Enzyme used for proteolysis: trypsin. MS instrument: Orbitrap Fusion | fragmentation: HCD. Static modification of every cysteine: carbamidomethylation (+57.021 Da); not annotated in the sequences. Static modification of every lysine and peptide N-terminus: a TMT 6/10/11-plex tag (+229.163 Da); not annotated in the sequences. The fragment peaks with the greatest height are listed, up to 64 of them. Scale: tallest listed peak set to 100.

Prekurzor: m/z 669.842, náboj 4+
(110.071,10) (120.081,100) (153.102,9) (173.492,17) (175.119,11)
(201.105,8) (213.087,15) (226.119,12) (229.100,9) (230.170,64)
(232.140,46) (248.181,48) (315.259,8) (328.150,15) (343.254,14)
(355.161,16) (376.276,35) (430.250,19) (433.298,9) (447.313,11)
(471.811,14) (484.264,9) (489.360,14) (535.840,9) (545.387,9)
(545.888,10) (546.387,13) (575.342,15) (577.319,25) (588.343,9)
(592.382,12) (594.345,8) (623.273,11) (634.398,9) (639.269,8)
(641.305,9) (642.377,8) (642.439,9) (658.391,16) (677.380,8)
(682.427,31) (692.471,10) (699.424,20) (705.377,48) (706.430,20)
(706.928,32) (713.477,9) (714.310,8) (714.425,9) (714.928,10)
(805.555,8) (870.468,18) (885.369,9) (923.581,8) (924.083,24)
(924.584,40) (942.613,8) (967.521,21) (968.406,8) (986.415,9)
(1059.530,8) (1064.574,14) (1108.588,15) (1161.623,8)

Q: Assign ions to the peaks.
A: y1 at 175.119 | y5 at 658.391 | y7 at 870.468 | y8 at 967.521 | y8^2 at 484.264 | y9 at 1064.574 | y10 at 1161.623 | b2 at 430.250 | b3 at 577.319 | b4 at 705.377 | b7 at 1059.530 | a4 at 677.380 | internal PQE at 355.161 | internal PQEPDF at 714.310 | F immonium at 120.081 | whole tag at 230.170

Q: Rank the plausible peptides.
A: EAFQPQEPDFPPPPPDLEQLR 0.99

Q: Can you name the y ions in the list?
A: y1, y5, y7, y8, y9 and y10.

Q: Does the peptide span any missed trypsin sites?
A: None were missed.

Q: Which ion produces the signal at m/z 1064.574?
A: The peak at m/z 1064.574 comes from y9, that is, the last 9 residues (PPPDLEQLR), charge 1+.

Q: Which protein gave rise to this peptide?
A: Vinculin (VCL, P26234), residues 834 to 854 (other genes whose proteins hold it: 4).